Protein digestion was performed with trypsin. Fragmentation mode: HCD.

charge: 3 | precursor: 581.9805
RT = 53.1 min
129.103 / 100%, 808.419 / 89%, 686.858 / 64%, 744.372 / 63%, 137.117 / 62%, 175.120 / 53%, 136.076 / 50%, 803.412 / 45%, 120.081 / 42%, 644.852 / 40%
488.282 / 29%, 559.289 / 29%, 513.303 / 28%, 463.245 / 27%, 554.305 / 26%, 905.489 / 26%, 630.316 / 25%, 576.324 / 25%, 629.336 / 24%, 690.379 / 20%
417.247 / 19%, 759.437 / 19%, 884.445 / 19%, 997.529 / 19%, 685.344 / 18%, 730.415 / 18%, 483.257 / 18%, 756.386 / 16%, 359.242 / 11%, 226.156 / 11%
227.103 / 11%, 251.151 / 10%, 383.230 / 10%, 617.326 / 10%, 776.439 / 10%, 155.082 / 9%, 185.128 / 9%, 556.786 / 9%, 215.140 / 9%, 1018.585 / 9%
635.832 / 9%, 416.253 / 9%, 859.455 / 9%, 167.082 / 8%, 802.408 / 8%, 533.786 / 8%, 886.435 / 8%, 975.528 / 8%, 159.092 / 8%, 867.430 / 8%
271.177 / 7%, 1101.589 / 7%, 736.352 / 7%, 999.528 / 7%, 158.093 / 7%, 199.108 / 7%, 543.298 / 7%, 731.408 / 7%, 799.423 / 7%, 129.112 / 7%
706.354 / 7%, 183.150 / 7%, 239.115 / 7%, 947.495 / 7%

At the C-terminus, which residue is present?
R = arginine.

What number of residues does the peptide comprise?
14 residues.

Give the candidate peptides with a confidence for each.
KKDDRIEELEEALR
Conf.: almost certain, 99%

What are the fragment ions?
129.10: b2++
808.42: y13++
686.86: y11++
744.37: y12++
175.12: y1
488.28: y4
730.42: y6
359.24: y3
617.33: y5
859.46: y7
271.18: y2-NH3
1101.59: y9
158.09: y1-NH3
799.42: y13-H2O++

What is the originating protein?
ELKS/Rab6-interacting/CAST family member 1 (ERC1, Q8IUD2), residues 834 to 847.

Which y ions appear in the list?
y1, y3, y4, y5, y6, y7, y9, y11, y12 and y13.

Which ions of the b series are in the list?
b2.